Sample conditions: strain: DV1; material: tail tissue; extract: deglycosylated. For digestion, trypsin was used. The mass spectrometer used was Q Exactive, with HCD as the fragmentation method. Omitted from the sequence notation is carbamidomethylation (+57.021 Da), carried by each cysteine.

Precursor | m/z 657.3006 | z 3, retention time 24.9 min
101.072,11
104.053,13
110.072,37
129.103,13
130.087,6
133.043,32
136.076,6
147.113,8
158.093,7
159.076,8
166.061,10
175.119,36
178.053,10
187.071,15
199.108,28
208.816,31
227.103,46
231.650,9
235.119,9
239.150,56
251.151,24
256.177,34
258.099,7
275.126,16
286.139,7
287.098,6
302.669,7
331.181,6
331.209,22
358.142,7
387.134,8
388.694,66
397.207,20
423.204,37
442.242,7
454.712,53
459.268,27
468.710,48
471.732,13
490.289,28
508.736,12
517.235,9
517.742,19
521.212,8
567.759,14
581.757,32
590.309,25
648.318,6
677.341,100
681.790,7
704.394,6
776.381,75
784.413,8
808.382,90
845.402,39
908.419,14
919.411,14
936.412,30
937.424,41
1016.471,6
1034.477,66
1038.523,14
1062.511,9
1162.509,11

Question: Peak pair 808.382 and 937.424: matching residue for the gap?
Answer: Gap of 129.042 observed, consistent with residue mass 129.043 for glutamate (E).

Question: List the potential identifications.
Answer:
1) VRPHGGGDCPEMSMQGVR, 99%

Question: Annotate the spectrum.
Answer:
| m/z | ion |
|---|---|
| 101.072 | Q immonium |
| 104.053 | M immonium |
| 110.072 | H immonium |
| 133.043 | C(cam) immonium |
| 158.093 | y1-17 |
| 175.119 | y1 |
| 199.108 | internal PE-28 |
| 227.103 | internal PE |
| 235.119 | internal PH |
| 239.150 | b2-17 |
| 256.177 | b2 |
| 287.098 | internal GGGD |
| 302.669 | b6(2+) |
| 331.181 | b7(2+) |
| 331.209 | y3 |
| 358.142 | internal PEM |
| 387.134 | internal CPE |
| 388.694 | b8(2+) |
| 442.242 | y4-17 |
| 459.268 | y4 |
| 468.710 | b9(2+) |
| 490.289 | b4 |
| 508.736 | y9-18(2+) |
| 517.235 | b10(2+) |
| 517.742 | y9(2+) |
| 521.212 | internal PHGGGD |
| 581.757 | b11(2+) |
| 590.309 | y5 |
| 677.341 | y6 |
| 681.790 | b13-18(2+) |
| 776.381 | b8 |
| 808.382 | y7 |
| 908.419 | a9 |
| 919.411 | y8-18 |
| 936.412 | b9 |
| 937.424 | y8 |
| 1016.471 | y9-18 |
| 1034.477 | y9 |
| 1162.509 | b11 |

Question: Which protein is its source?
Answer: VWFA domain-containing protein (BOX15_Mlig000015g3, A0A267E224), residues 361 to 378.

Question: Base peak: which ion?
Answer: The ion at m/z 677.341 is y6, corresponding to the last 6 residues (SMQGVR), charge 1+.

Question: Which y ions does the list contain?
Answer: y1, y3, y4, y5, y6, y7, y8 and y9.

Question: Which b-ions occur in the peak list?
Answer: b2, b4, b6, b7, b8, b9, b10 and b11.